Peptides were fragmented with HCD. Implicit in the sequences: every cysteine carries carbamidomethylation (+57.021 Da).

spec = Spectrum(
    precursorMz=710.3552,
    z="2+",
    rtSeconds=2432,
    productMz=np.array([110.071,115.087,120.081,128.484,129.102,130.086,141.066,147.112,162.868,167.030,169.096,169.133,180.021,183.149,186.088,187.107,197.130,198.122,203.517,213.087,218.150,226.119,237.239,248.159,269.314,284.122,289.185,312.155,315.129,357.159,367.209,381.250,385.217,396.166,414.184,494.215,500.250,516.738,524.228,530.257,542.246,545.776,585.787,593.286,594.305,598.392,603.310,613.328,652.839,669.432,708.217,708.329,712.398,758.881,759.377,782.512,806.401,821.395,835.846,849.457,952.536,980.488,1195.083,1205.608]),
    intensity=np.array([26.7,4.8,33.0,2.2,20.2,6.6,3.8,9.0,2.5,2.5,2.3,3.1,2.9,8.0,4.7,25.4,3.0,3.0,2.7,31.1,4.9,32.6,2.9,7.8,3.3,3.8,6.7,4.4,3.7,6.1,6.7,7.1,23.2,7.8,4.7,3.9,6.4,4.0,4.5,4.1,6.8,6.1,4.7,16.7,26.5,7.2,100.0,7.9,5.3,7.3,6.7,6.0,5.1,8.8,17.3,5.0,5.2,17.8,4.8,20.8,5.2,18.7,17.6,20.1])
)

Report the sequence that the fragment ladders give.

The precursor's neutral mass is 1418.696 Da, given m/z 710.3552 and charge 2+.

y series, read from the C-terminus, beginning at water plus a proton (19.018):
y1 147.112: +128.094 = K
y2 248.159: +101.047 = T
y3 385.217: +137.058 = H
y4 500.250: +115.033 = D
y5 613.328: +113.078 = L/I
y6 712.398: +99.070 = V
y7 849.457: +137.059 = H
y8 980.488: +131.031 = M
y10 1205.608: +225.120 = tentatively P + Q, order unknown
Going from the last y ion to the whole peptide (MH+): 214.10 = tentatively D + V, order unknown

What the steps support is <214.10><225.120>MHVLDHTK; they leave the rest open. L is written for L/I.

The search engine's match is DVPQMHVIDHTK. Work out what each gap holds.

The gap of 214.10 is DV, calculated 214.095.
The gap of 225.120 is PQ, calculated 225.111.
The peptide's calculated mass is 1418.698 Da.

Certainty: confident, 99%
Peak identities: 147.112 [y1], 248.159 [y2], 385.217 [y3], 500.250 [y4], 613.328 [y5], 712.398 [y6], 849.457 [y7], 980.488 [y8], 1205.608 [y10], 603.310 [y10 2+], 652.839 [y11 2+], 312.155 [b3], 129.102 [y1-H2O], 130.086 [y1-NH3], 367.209 [y3-H2O], 545.776 [y9-H2O 2+], 594.305 [y10-H2O 2+], 187.107 [a2], 169.133 [internal VP-CO], 197.130 [internal VP], 198.122 [internal PQ-CO], 226.119 [internal PQ], 357.159 [internal PQM], 494.215 [internal PQMH], 593.286 [internal PQMHV], 110.071 [imm. H]